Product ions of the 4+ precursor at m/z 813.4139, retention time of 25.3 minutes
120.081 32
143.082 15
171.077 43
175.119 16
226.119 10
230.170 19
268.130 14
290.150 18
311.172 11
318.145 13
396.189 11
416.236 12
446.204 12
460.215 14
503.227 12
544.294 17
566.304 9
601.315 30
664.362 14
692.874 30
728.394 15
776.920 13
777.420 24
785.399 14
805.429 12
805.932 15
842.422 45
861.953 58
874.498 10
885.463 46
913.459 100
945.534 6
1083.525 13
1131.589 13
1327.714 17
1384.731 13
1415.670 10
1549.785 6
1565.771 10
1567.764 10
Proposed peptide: (+229.16)-GEQGPSGAP(+15.99)GFQGLP(+15.99)GPAGPVGEAGK(+229.16)P(+15.99)GDR
Conf.: 70%
Ion assignments:
120.081 32 F immonium
143.082 15 P(+15.99)G-CO internal
171.077 43 P(+15.99)G internal
175.119 16 y1
226.119 10 GPA internal
230.170 19 intact tag
268.130 14 P(+15.99)GP internal
290.150 18 y2
311.172 11 GPVG internal
318.145 13 P(+15.99)GF internal
396.189 11 P(+15.99)GPAG internal
416.236 12 b2
446.204 12 P(+15.99)GFQ internal
460.215 14 y4
503.227 12 P(+15.99)GFQG internal
544.294 17 b3
566.304 9 y9++
601.315 30 b4
664.362 14 y11++
692.874 30 y12++
728.394 15 y13++
776.920 13 y14++
777.420 24 y14++ isotope
785.399 14 b6
805.429 12 y15++
805.932 15 y15++ isotope
842.422 45 b7
861.953 58 y16++
874.498 10 y6
885.463 46 a8
913.459 100 b8
945.534 6 y7
1083.525 13 b10
1131.589 13 y9
1327.714 17 y11
1384.731 13 y12
1415.670 10 b13
1549.785 6 ?
1565.771 10 ?
1567.764 10 ?

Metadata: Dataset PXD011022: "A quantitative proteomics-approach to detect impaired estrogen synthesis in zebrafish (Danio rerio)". This sample is of Danio rerio origin. Recorded for this sample: material: testis; time: 21 days exposure. Cleaved with trypsin. The mass spectrometer used for acquisition was Q Exactive.